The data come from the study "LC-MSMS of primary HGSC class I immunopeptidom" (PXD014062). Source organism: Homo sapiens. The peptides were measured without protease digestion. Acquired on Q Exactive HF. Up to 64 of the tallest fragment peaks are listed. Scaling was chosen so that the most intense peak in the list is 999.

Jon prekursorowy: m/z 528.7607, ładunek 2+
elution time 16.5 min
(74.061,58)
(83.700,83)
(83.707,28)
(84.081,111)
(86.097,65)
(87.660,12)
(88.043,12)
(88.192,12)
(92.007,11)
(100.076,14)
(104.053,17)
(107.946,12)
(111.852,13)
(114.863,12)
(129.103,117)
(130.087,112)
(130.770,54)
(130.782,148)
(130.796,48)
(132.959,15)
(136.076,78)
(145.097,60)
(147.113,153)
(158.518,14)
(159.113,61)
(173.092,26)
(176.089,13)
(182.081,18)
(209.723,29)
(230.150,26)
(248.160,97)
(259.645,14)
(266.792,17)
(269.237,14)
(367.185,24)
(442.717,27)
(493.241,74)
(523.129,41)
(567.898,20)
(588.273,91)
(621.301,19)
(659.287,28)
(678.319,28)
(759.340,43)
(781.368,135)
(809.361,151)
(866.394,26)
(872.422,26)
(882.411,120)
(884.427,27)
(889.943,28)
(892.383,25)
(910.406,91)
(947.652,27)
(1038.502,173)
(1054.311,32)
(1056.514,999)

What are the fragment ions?
74.061 → imm(T)
84.081 → imm(K-NH3)
104.053 → imm(M)
129.103 → y_1-H2O
130.087 → y_1-NH3
136.076 → imm(Y)
145.097 → a_2
147.113 → y_1
173.092 → b_2
230.150 → y_2-H2O
248.160 → y_2
442.717 → y_7 2+
493.241 → y_8 2+
621.301 → b_5
678.319 → b_6
781.368 → a_7
809.361 → b_7
882.411 → a_8
884.427 → y_7
910.406 → b_8
1056.514 → precursor

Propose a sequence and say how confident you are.
ATYREGMTK
Probability correct: 99%

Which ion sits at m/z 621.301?
The peak at m/z 621.301 belongs to b_5, i.e. the first 5 residues (ATYRE), charge 1+.